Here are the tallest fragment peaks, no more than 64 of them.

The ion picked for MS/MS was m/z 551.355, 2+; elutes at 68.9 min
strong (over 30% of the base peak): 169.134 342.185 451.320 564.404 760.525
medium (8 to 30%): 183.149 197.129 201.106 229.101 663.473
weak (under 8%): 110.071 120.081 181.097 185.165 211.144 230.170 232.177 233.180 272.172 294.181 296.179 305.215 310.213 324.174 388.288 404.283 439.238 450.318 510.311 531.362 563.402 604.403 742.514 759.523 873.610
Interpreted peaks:
451.32 y1
564.40 y2
663.47 y3
760.53 y4
873.61 y5
229.10 b2
342.19 b3
439.24 b4
742.51 y4-H2O
324.17 b3-H2O
201.11 a2
169.13 PV-CO internal
183.15 PI-CO internal
197.13 PV internal
211.14 PI internal
310.21 IPV internal
305.22 intact tag
First choice: MPIPVIK[TMTpro]
Conf.: almost certain
Alternative assignments: none in contention
Elemental formula: C46[13C]7H93N9[15N]2O11S
Bonds covered: 5 of 6
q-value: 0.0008
Source protein: Fumarate hydratase, mitochondrial (Fh, P14408)
Protein positions: 85-91
Observed mass: 1100.695 Da

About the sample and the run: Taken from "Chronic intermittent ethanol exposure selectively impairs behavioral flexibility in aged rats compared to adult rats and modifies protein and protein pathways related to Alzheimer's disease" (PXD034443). Sample from Rattus norvegicus. Experimental condition: material: hippocampus; time: young adult (8 weeks old at start); tmt mix: ethanol gavage and water gavage rats; fraction: 10. Enzyme: trypsin. Spectra were acquired on Q Exactive HF.